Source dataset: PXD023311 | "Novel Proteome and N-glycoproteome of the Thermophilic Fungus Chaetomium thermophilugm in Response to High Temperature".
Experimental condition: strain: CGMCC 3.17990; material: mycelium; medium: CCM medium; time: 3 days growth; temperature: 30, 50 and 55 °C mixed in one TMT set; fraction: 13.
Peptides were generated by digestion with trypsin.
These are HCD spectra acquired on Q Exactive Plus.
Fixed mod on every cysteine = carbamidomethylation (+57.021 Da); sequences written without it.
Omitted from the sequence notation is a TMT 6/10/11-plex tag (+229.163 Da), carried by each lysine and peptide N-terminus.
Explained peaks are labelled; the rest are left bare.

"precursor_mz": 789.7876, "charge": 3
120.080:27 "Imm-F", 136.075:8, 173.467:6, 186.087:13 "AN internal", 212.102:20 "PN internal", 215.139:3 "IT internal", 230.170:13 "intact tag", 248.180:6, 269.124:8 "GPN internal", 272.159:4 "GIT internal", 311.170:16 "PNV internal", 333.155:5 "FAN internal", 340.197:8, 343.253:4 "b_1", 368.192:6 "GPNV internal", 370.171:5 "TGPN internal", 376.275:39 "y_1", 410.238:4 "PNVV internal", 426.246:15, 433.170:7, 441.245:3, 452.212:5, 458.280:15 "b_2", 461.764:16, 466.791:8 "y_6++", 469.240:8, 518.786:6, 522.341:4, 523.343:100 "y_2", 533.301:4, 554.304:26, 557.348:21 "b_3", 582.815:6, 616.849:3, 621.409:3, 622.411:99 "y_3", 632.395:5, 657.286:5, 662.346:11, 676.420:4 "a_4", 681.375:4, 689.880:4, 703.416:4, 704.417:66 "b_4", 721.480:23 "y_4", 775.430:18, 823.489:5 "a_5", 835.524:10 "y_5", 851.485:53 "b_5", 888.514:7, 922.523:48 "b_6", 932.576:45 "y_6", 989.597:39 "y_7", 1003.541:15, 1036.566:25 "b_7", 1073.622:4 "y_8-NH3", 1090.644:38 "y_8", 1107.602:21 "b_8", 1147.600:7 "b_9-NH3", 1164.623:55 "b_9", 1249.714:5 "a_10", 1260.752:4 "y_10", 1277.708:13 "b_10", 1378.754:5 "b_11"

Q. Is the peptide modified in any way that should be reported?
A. No, none to report.

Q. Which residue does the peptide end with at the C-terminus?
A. K = lysine.

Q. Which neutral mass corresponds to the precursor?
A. M = (m/z − 1.00728) × 3 = 2366.341 Da.

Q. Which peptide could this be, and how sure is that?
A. LDVFFANAGITGPNVVFK (prob. 99%)

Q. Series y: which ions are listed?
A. y1, y2, y3, y4, y5, y6, y7, y8 and y10.

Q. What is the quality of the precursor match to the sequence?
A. Expected m/z 789.7874; deviation +0.2 ppm.

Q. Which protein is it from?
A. Uncharacterized protein (CTHT_0001660, G0RZ45, Chaetomium thermophilum), residues 119 to 136.